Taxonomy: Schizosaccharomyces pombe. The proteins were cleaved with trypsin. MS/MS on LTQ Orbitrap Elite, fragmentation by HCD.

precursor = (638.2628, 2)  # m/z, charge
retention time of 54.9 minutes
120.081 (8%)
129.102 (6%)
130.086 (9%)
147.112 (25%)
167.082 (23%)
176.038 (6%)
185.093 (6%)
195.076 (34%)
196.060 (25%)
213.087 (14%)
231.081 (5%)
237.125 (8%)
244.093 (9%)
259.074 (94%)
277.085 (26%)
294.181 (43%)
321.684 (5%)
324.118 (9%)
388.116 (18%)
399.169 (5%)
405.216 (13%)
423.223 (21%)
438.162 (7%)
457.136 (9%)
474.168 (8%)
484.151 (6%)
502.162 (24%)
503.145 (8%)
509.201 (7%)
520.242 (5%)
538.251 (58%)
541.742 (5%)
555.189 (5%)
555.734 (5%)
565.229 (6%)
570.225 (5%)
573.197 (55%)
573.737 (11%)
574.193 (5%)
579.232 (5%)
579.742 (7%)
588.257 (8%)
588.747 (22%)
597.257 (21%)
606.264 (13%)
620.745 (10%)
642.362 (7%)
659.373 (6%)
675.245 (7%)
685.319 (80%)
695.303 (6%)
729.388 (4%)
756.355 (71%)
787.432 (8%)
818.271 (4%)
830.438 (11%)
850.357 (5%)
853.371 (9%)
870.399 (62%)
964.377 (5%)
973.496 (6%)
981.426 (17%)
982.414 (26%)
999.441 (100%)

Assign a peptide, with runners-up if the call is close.
EM[+15.9949]ENAFDEFK (prob. 0.99)

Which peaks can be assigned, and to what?
147.11 → y1
294.18 → y2
423.22 → y3
538.25 → y4
685.32 → y5
756.36 → y6
870.40 → y7
999.44 → y8
573.74 → y9²⁺
277.09 → b2
129.10 → y1-H2O
130.09 → y1-NH3
405.22 → y3-H2O
520.24 → y4-H2O
853.37 → y7-NH3
981.43 → y8-H2O
982.41 → y8-NH3
541.74 → y9-CH4SO²⁺
565.23 → y9-NH3²⁺
213.09 → b2-CH4SO
259.07 → b2-H2O
388.12 → b3-H2O
502.16 → b4-H2O
503.15 → b4-NH3
573.20 → b5-H2O
606.26 → prec-CH4SO²⁺
244.09 → internal EN
120.08 → Imm-F

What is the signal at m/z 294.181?
m/z 294.181 = y2; the last 2 residues (FK), charge 1+.

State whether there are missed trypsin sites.
None present.